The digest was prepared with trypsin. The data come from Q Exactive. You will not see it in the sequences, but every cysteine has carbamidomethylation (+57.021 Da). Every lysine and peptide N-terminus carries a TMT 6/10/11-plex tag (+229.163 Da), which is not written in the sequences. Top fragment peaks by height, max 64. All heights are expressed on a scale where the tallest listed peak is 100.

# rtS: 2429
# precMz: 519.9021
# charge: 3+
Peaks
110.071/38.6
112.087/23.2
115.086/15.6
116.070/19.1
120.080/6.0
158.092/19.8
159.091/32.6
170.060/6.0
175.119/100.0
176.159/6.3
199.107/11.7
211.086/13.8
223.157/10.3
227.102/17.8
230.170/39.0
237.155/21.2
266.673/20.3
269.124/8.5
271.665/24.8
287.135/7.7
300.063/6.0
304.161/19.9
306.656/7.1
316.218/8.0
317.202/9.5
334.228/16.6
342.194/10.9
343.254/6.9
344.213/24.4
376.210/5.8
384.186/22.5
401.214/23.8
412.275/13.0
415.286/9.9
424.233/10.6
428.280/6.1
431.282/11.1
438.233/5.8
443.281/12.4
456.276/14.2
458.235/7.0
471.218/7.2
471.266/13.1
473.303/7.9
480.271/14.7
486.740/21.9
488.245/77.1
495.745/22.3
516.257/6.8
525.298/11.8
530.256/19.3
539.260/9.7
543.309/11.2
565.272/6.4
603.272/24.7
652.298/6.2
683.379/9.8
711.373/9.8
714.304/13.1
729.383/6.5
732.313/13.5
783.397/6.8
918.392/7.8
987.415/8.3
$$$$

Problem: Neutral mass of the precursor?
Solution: With 1.00728 as the proton mass, (m/z − 1.00728) × 3 = 1556.684 Da.

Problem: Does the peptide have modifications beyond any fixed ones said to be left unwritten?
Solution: Affirmative: phosphorylation on S3.

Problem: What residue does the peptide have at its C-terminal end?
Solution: Arginine, written R.

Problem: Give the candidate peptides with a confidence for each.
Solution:
#1 SRS(ph)WEDSPER	99%

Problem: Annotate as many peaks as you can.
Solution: 112.09 -> imm. R-NH3, 158.09 -> y1-NH3, 159.09 -> imm. W, 175.12 -> y1, 199.11 -> int. PE-CO, 227.10 -> int. PE, 230.17 -> intact tag, 237.16 -> b2^2, 271.67 -> b3-H3PO4^2, 287.14 -> y2-NH3, 304.16 -> y2, 317.20 -> b1, 384.19 -> y3-NH3, 401.21 -> y3, 456.28 -> b2-NH3, 471.22 -> y4-NH3, 473.30 -> b2, 486.74 -> b6-H3PO4^2, 488.25 -> y4, 530.26 -> b7-H3PO4^2, 603.27 -> y5, 714.30 -> y6-H2O, 732.31 -> y6, 918.39 -> y7, 987.42 -> y8-H3PO4

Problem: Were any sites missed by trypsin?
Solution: 1 missed, following R2.

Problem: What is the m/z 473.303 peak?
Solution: m/z 473.303 is assigned as b2, that is, the first 2 residues (SR), charge 1+.

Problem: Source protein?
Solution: Tight junction protein 2 (TJP2, Q9UDY2), residues 168 to 177.